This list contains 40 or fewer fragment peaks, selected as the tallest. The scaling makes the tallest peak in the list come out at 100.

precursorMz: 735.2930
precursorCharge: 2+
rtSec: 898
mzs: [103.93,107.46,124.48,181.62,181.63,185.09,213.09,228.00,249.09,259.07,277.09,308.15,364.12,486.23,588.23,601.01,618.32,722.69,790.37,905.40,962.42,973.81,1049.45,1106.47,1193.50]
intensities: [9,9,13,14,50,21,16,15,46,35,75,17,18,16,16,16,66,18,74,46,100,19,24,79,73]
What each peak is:
y5: 618.32
y7: 790.37
y8: 905.40
y9: 962.42
y10: 1049.45
y11: 1106.47
y12: 1193.50
b2: 277.09
b3: 364.12
b2-CH4SO: 213.09
b2-H2O: 259.07
a2: 249.09
Sequence: M[+15.9949]ESGSGN[+0.9840]GDSEVQR
Conf.: high
Other candidates: none in contention
Mods: oxidation on M1 and deamidation on N7
Chemical formula: C54H88N18O28S
Calculated mass: 1468.5736 Da
Precursor mass error: -1.5 ppm
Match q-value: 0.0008
Observed mass: 1468.571 Da

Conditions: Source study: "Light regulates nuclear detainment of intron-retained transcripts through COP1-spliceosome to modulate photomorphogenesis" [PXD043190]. Sampled organism(s): Arabidopsis thaliana. The sample: genotype: DCS1 overexpression (YFP tag); treatment: immunoprecipitation bait DCS1 (YFP tag). Peptides were produced with trypsin as the protease. Run on Orbitrap Fusion, fragmented with HCD.